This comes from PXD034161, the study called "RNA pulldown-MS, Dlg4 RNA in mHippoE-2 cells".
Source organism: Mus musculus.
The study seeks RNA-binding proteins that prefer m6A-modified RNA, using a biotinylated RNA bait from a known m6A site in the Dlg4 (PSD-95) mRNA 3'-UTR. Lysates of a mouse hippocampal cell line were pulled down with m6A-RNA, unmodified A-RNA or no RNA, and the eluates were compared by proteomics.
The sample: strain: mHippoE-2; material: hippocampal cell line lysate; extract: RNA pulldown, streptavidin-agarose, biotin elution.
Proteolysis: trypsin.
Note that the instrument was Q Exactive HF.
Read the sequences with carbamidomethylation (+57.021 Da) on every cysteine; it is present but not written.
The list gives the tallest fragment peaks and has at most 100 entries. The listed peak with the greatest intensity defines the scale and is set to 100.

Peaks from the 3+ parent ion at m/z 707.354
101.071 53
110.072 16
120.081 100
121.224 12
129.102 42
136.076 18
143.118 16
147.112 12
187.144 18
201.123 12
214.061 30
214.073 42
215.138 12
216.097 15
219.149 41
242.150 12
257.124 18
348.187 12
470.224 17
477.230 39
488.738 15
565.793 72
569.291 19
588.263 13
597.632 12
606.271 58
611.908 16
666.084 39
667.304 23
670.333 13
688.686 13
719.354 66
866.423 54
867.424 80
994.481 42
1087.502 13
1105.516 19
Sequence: AGSPGSEVVTLQQFLEESNK (confidence 0.90)
Mods: none
Formula: C91H146N24O34
Calculated mass: 2119.0433 Da
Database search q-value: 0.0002
Protein: Girdin (Ccdc88a, Q5SNZ0)
Residues: 1675-1694
Protein's organism: Mus musculus
Order not fixed by the main ion series: A1-S3, P4-Q12, S18-N19
Annotation:
101.071 → a2
120.081 → immonium F
129.102 → y1-H2O
147.112 → y1
187.144 → int. TL-CO
201.123 → int. VT
215.138 → int. TL
216.097 → b3
242.150 → int. LQ
257.124 → int. QQ
348.187 → y3
470.224 → int. PGSEV
477.230 → y4
488.738 → y8-H2O²⁺
569.291 → int. PGSEVV
588.263 → y5-H2O
606.271 → y5
667.304 → b8-H2O
719.354 → y6
866.423 → y7
867.424 → b10-H2O
994.481 → y8
1105.516 → y9-NH3